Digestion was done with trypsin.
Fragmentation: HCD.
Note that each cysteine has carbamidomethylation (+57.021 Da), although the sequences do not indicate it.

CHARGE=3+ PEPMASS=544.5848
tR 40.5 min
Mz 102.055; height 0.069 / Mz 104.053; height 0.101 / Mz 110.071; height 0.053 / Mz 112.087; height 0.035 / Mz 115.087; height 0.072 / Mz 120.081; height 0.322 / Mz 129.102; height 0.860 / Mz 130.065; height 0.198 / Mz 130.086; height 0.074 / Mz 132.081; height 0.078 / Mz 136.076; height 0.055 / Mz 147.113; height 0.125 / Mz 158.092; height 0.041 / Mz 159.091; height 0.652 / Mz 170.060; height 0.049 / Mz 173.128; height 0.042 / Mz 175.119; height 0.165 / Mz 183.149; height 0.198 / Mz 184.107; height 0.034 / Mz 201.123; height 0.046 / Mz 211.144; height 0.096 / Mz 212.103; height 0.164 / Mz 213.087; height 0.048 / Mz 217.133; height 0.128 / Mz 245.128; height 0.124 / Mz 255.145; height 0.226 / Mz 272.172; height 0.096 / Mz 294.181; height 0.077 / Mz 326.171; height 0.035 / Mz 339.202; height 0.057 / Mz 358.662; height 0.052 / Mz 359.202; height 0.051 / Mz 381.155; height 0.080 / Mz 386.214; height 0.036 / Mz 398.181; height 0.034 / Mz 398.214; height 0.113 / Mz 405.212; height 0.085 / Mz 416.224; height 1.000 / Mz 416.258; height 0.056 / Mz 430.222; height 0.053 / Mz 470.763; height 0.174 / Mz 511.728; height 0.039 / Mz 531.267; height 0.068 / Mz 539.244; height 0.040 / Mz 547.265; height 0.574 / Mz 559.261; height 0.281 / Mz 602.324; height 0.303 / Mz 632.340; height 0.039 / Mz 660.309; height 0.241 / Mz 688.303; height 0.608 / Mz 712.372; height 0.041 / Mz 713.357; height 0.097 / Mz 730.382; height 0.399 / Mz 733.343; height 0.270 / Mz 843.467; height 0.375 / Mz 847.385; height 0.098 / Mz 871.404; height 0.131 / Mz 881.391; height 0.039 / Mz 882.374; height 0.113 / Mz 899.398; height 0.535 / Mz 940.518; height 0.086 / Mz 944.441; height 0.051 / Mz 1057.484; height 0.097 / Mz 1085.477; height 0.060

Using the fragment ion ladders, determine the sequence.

The precursor is at m/z 544.5848, its charge is 3+, and its neutral mass is 1630.733 Da.

y series | from C-terminus | start H2O + H+ (19.018):
y1 175.119: +156.101 = R
y2 272.172: +97.053 = P
y3 359.202: +87.030 = S
y4 416.224: +57.022 = G
y5 547.265: +131.041 = M
y6 733.343: +186.078 = W
y7 847.385: +114.042 = N
y8 944.441: +97.056 = P
What is left from the last y ion to MH+: 687.30 = a gap, not read here

b series, N-terminal residue first, counted from a proton (1.007):
b? 430.222: +429.215 = a gap, not read here
b? 559.261: +129.039 = E
b? 688.303: +129.042 = E
b? 899.398: +211.095 = possibly N + P (order not shown)
b? 1085.477: +186.079 = W

Reading, N- to C-terminus: [429.215 Da]EEPNWMGSPR (unresolved stretches are given as masses).

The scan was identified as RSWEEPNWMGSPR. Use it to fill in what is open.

429.215 Da is RSW, whose residues add up to 429.212.
The whole peptide comes to 1630.731 Da, against 1630.733 measured.

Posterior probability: 99%
Fragment annotation: {"175.119": "y1", "272.172": "y2", "359.202": "y3", "416.224": "y4", "547.265": "y5", "733.343": "y6", "847.385": "y7", "944.441": "y8", "430.222": "b3", "559.261": "b4", "688.303": "b5", "899.398": "b7", "1085.477": "b8", "158.092": "y1-NH3", "255.145": "y2-NH3", "398.214": "y4-H2O", "358.662": "y6-NH3(2+)", "881.391": "b7-H2O", "882.374": "b7-NH3", "531.267": "a4", "660.309": "a5", "871.404": "a7", "1057.484": "a8", "184.107": "internal PN-CO", "212.103": "internal PN", "398.181": "internal PNW", "102.055": "imm(E)", "104.053": "imm(M)", "112.087": "imm(R-NH3)", "159.091": "imm(W)"}